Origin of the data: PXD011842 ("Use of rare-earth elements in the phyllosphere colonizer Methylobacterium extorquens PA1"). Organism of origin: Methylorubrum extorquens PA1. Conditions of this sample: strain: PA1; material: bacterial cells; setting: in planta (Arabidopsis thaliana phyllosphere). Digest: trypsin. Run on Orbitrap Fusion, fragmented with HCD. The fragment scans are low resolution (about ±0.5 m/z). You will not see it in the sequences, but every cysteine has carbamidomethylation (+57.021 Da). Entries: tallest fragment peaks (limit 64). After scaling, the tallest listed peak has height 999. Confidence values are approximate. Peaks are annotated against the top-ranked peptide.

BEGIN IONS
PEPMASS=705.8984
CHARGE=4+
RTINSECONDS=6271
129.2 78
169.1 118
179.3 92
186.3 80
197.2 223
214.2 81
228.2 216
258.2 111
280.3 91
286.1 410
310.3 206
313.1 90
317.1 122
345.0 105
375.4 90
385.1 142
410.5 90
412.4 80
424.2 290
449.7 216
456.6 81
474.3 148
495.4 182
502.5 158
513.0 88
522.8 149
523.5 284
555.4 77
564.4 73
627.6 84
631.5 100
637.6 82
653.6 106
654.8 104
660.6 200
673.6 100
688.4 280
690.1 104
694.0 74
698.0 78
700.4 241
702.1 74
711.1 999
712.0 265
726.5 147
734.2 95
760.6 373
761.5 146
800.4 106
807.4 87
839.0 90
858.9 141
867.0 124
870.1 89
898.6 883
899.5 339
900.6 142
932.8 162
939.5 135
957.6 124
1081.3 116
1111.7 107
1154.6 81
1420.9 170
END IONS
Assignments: 502.5 (y5), 631.5 (y6), 898.6 (y9), 1111.7 (y11), 1420.9 (y14), 711.1 (y14++), 760.6 (y15++), 839.0 (y17++), 867.0 (y18++), 932.8 (y19++), 1081.3 (y22++), 1154.6 (y23++), 286.1 (b3), 385.1 (b4), 660.6 (b6), 957.6 (b9), 129.2 (y1-H2O), 228.2 (y2-H2O), 726.5 (y7-H2O), 702.1 (y14-H2O++), 495.4 (b5-H2O), 939.5 (b9-H2O), 258.2 (a3), 899.5 (y9 M+1)
Best hit: DGLVQFPTVMGGVVPVINVPGIEAGKVK (confidence 99%)
Chemical formula: C129H214N32O36S; Calculated monoisotopic mass: 2819.5619 Da; Precursor error: +0.9 ppm; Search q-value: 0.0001; Protein match: Phosphate-binding protein PstS (Mchl_5180, B7KV03); Taxon: Methylorubrum extorquens; Neutral mass: 2819.564 Da